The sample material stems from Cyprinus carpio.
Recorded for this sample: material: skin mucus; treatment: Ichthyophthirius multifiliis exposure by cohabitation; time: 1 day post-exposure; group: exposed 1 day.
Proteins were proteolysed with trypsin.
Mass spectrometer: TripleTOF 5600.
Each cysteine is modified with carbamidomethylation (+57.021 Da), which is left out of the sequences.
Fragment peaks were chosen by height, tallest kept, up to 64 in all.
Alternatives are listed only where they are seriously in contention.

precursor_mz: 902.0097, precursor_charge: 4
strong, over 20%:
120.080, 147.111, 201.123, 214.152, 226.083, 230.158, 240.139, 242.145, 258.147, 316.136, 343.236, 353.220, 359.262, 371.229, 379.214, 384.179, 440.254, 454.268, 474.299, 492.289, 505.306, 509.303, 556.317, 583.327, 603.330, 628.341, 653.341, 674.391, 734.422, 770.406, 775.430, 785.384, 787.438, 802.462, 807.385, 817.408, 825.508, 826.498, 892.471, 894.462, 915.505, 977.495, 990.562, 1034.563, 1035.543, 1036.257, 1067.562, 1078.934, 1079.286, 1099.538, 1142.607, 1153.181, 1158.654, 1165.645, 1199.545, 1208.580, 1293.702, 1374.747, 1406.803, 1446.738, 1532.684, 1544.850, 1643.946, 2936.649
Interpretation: LGSLQGISTAYIQRLTALQALLQHLLQAEDIVK (0.90)
Modifications: none
Molecular formula: C162H274N44O48
Calculated mass: 3604.0352 Da
Residues the ladder does not order: L1-S3, S8-L21, H24-L25, L26-A28, I31-V32
Assignments:
915.505	y8
1036.257	y28+++
258.147	b3
1165.645	y10
2936.649	y26
1293.702	y11
240.139	b3-H2O
785.384	y7-NH3
1034.563	b20-H2O++
583.327	y10++
603.330	y5
787.438	y14-NH3++
1406.803	y12
556.317	b6
353.220	b4-H2O
492.289	int. LLQH
1078.934	y29+++
1544.850	y28-H2O++
474.299	y4
147.111	y1
359.262	y3
371.229	b4